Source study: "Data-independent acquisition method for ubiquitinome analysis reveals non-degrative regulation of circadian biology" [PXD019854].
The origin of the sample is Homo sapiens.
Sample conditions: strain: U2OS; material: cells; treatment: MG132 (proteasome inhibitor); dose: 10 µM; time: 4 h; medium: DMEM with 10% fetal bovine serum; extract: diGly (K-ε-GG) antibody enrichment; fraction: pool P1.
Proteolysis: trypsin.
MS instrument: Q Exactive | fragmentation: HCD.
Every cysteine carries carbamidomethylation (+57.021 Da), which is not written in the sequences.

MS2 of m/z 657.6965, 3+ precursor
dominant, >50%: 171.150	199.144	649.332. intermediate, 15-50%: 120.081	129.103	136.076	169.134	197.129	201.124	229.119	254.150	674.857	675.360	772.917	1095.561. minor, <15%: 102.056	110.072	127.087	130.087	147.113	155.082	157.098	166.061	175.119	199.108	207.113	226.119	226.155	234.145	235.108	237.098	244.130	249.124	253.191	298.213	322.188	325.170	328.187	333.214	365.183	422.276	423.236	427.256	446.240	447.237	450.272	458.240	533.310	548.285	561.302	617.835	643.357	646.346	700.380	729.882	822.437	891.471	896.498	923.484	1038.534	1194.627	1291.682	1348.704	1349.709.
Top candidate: VVVEPVGPVGFK(+114.04)PETFR
Estimated probability: 0.99
Calculated monoisotopic mass: 1970.0625 Da; Cleavages seen: 13 of 16; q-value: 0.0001
Fragment ions:
immonium E: 102.056
immonium F: 120.081
internal-GP-CO: 127.087
internal-GP: 155.082
internal-PV-CO: 169.134
a2: 171.150
y1: 175.119
internal-PV: 197.129
b2: 199.144
internal-VE-CO: 201.124
internal-VE: 229.119
internal-TF: 249.124
internal-PVG: 254.150
b3: 298.213
y2: 322.188
y5++: 325.170
internal-VVE: 328.187
y3: 423.236
b4: 427.256
y6++: 446.240
internal-GFK(+114.04): 447.237
internal-PVGPV: 450.272
y8++: 548.285
internal-PVGFK(+114.04): 643.357
y10++: 646.346
y5: 649.332
y11++: 674.857
y11++ 13C: 675.360
y13++: 772.917
y6: 891.471
y7: 1038.534
y8: 1095.561
y9: 1194.627
y10: 1291.682
y11: 1348.704
y11 13C: 1349.709
Probable co-eluting peptide: GVSFTFGADVVSK, charge 2, m/z 657.34; its peaks: y1 147.113, b2 157.098, y2 234.145, b3 244.130, y3 333.214, y8 822.437, y9 923.484